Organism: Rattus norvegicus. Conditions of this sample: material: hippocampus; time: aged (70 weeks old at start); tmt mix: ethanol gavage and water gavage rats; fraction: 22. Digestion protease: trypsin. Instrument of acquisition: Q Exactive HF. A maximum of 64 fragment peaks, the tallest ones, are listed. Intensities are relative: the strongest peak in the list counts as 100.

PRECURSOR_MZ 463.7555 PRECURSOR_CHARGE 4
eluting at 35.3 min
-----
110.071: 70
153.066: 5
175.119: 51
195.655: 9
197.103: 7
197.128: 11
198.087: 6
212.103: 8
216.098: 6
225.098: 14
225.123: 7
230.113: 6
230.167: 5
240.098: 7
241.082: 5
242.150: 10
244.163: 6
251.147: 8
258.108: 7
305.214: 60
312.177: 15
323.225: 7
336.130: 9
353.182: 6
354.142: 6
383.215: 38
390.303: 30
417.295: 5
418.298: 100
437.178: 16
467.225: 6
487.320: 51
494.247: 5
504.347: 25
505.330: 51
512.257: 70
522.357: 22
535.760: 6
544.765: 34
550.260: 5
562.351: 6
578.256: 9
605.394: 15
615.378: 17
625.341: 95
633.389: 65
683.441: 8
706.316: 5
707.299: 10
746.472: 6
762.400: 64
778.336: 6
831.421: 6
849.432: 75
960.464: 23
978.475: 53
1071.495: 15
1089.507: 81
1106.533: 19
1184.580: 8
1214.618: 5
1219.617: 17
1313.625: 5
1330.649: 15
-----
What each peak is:
175.12 → y1+
312.18 → y2+
383.22 → y3+
512.26 → y4+
625.34 → y5+
762.40 → y6+
849.43 → y7+
978.48 → y8+
1106.53 → y9+
1219.62 → y10+
418.30 → b1+
505.33 → b2+
633.39 → b3+
746.47 → b4+
494.25 → y4-H2O+
831.42 → y7-H2O+
960.46 → y8-H2O+
1089.51 → y9-NH3+
544.77 → y9-H2O++
1330.65 → y11-NH3+
487.32 → b2-H2O+
615.38 → b3-H2O+
390.30 → a1+
605.39 → a3+
197.10 → internal SH-CO
198.09 → internal SQ-H2O
216.10 → internal SQ
225.10 → internal SH
230.11 → internal QE-CO
240.10 → internal QE-H2O
242.15 → internal QL
258.11 → internal QE
336.13 → internal ESH-H2O
354.14 → internal ESH
467.23 → internal ESHL
110.07 → immonium H
305.21 → whole tag
Best hit: [+304.2071]-LSQLQESHLEAHR
Match probability: 0.99
Chemical formula: C73[13C]7H131N23[15N]2O25
Mass error: +0.3 ppm
Share of listed intensity explained: 84%
Backbone bonds with an ion: 12 of 12